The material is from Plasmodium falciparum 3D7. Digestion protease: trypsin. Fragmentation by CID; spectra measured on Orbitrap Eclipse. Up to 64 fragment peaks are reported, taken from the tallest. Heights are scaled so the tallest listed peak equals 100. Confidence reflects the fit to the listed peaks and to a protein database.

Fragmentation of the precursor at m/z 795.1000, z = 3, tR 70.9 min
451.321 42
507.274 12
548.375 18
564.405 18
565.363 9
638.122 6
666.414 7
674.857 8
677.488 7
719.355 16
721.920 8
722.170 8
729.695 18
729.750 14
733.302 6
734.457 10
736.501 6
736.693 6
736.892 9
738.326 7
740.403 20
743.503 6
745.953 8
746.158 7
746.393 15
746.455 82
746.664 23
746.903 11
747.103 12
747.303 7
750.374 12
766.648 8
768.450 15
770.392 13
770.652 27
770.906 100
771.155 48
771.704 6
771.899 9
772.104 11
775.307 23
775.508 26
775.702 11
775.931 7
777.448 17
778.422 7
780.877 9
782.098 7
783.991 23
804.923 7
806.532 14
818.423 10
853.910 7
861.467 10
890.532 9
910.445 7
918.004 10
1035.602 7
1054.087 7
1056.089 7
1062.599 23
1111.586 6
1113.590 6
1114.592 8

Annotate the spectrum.
451.321 is y1, 564.405 is y2, 677.488 is y3, 806.532 is y4, 1035.602 is y6, 734.457 is y7++, 783.991 is y8++, 507.274 is b2, 674.857 is b6++, 853.910 is b9++, 719.355 is b4-H3PO4, 818.423 is b5-H3PO4, 740.403 is b8-H3PO4++, 780.877 is b8-NH3++, 804.923 is b9-H3PO4++, 861.467 is b10-H3PO4++, 918.004 is b11-H3PO4++

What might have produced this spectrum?
[TMTpro]-SDET[Phospho]VK[TMTpro]NDEIIK[TMTpro], probability 90%; [TMTpro]-S[Phospho]DETVK[TMTpro]NDEIIK[TMTpro], probability 5%
Same sequence; the site is what is uncertain.

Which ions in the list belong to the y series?
y1, y2, y3, y4, y6, y7 and y8.

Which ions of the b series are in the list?
b2, b6 and b9.

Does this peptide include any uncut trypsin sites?
Cleavage was missed after K6, for a total of 1.